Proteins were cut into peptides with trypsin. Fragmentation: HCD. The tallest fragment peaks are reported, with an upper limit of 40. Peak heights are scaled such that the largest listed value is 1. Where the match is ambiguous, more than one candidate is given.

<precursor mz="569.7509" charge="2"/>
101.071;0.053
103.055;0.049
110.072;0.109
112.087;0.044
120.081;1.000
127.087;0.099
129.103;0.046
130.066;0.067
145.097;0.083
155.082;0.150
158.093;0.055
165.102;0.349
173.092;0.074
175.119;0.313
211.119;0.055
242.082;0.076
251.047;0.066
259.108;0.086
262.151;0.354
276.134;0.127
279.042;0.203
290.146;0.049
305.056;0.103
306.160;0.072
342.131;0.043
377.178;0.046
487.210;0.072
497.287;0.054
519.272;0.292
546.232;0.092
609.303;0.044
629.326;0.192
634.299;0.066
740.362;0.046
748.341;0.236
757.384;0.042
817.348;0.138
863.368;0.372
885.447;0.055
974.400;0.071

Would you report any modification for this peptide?
Yes. Modification entry: deamidation on N6.

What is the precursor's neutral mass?
The neutral mass is 1137.487 Da, from (m/z − 1.00728) × 2.

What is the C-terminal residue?
Arginine, i.e. R.

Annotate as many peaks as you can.
175.119 y(1), 306.160 y(2), 519.272 y(4), 634.299 y(5), 748.341 y(7), 863.368 y(8), 276.134 b(2), 158.093 y(1)-NH3, 974.400 y(9)-NH3, 487.210 y(9)-H2O²⁺, 259.108 b(2)-NH3, 101.071 Imm-Q, 112.087 Imm-R-NH3, 120.081 Imm-F

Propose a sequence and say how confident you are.
FQDGGN[Deamidated]NVMR, probability 0.98

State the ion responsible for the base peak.
The peak at m/z 120.081 is the ion Imm-F, which here means the immonium ion of phenylalanine.

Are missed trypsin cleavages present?
Zero missed sites.